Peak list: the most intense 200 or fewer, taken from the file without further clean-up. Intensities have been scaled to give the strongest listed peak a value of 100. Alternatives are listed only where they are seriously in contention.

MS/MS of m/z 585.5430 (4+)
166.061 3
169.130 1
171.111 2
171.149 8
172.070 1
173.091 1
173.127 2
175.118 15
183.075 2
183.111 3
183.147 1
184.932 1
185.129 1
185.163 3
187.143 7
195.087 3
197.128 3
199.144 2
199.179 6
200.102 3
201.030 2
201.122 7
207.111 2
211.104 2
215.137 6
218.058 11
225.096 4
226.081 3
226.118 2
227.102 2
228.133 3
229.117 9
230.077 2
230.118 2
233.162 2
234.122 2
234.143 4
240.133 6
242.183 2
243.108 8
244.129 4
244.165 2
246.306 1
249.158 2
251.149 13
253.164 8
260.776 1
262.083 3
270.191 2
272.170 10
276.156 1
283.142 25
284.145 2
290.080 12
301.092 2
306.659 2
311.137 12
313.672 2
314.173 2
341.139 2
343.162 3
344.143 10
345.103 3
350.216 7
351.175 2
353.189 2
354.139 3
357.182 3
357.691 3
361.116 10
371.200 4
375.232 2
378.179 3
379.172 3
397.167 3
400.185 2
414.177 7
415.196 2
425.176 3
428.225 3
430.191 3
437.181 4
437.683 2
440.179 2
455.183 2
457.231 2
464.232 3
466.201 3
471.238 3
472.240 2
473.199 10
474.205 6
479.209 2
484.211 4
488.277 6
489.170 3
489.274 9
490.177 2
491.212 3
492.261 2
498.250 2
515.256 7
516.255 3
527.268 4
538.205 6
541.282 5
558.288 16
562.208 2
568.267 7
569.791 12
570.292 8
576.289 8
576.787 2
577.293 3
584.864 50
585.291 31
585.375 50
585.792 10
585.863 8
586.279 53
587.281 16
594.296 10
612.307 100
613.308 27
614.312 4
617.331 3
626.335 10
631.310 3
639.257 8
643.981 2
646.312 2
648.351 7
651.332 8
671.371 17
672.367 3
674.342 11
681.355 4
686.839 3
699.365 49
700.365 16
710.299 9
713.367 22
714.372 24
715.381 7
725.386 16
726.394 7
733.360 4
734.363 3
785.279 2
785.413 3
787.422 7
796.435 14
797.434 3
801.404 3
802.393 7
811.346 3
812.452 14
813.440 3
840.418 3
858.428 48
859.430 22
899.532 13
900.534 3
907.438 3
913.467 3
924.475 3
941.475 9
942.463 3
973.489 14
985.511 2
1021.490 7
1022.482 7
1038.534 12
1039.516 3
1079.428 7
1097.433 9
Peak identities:
mz,ion
226.118,b2-H2O+
227.102,b2-NH3+
228.133,int GGI
230.077,int DGG
234.143,y2+
244.129,b2+
306.659,y6++
341.139,b3-H2O+
343.162,int DGGI
345.103,int DDGG
353.189,y3-H2O+
361.116,int C[Carbamidomethyl]EA
371.200,y3+
379.172,int PSGH
428.225,y4+
455.183,b5-H2O+
466.201,int PSGHS
473.199,b5+
474.205,b5+ M+1
515.256,y5+
516.255,y5+ M+1
568.267,b6-H2O+
585.291,parent++++
594.296,y6-H2O+
612.307,y6+
613.308,y6+ M+1
614.312,y6+ M+2
671.371,a7+
681.355,b7-H2O+
699.365,b7+
700.365,b7+ M+1
725.386,y7+
726.394,y7+ M+1
796.435,y8+
797.434,y8+ M+1
812.452,b8+
924.475,y9+
1021.490,y10-NH3+
1038.534,y10+
1039.516,y20-NH3++
Candidate peptides: {"KDDGGIIIC[Carbamidomethyl]EAQNQALPSGHSK via the M+1 peak": "90%"}
Modifications: carbamidomethylation on C9
Chemical formula: C97H160N30O35S
Theoretical neutral mass: 2337.1383 Da
Bond coverage: 13 of 21
Precursor neutral mass: 2338.143 Da (M+1 peak)

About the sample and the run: Source organism: Homo sapiens. Recorded for this sample: material: urine; method: MStern blot, Q Exactive, 75 min gradient, DDA. Digestion: trypsin. Method used for fragmentation: HCD.